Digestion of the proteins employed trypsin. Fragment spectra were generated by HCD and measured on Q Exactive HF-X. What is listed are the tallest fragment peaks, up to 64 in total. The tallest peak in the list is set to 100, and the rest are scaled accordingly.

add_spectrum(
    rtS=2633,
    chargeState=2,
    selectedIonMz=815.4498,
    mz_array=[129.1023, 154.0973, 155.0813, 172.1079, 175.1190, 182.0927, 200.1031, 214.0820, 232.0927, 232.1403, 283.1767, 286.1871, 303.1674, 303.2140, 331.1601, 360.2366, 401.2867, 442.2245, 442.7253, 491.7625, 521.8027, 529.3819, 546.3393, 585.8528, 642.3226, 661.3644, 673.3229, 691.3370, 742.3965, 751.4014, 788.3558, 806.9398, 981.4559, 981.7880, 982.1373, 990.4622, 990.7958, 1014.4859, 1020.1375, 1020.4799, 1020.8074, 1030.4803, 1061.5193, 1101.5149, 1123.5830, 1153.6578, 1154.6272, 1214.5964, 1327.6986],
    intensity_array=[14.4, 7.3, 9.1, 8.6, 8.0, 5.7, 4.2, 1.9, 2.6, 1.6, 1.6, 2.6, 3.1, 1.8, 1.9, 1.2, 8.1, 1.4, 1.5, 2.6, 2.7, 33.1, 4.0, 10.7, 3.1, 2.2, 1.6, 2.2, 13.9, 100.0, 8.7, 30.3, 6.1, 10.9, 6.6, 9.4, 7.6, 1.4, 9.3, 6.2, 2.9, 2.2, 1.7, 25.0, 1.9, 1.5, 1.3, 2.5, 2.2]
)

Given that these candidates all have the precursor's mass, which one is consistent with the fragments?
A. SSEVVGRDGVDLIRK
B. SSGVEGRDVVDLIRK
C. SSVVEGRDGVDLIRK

The answer is SSGVEGRDVVDLIRK, option B.

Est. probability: 0.99
Marked peaks:
m/z 129.1023: y_1-H2O
m/z 214.0820: b_3-H2O
m/z 232.0927: b_3
m/z 286.1871: y_2-NH3
m/z 303.1674: a_4
m/z 303.2140: y_2
m/z 331.1601: b_4
m/z 529.3819: y_4
m/z 585.8528: y_10^2+
m/z 673.3229: b_7
m/z 742.3965: b_14^2+
m/z 788.3558: b_8
m/z 806.9398: precursor-NH3^2+
m/z 1101.5149: b_11
m/z 1153.6578: y_10-NH3
m/z 1214.5964: b_12
m/z 1327.6986: b_13